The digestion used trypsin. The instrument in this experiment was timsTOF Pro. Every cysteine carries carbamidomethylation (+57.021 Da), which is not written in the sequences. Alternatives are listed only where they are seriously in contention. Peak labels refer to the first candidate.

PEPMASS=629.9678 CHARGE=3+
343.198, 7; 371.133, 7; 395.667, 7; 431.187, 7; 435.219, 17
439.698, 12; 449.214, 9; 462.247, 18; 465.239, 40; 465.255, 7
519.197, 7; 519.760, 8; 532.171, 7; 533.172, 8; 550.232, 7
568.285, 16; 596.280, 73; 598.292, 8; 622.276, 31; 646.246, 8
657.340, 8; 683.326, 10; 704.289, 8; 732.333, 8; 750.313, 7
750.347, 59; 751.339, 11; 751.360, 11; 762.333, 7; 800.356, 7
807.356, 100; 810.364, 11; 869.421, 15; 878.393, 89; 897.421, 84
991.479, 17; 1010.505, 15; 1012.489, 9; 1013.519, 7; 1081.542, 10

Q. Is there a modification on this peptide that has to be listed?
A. No, nothing to report.

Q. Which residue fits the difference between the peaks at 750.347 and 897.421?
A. Observed 147.074, residue mass 147.068, matched to phenylalanine (F).

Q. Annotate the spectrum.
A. y4 462.247 | y5 +C 622.276 | y7 +GQ 807.356 | y8 +A 878.393 | y8^2 439.698 | y9 +L 991.479 | y11^2 +GF 598.292 | b4 465.239 | b5 +M 596.280 | b7 +PG 750.347 | b8 +F 897.421 | b8^2 449.214 | b9 +L 1010.505 | b10 +A 1081.542 | y6-18 732.333 | y7-17^2 395.667 | y8-17^2 431.187 | b14-18^2 762.333 | a5 568.285 | a8 869.421

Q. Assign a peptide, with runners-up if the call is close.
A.
1. DVLHMPGFLAGQCDLSK	very high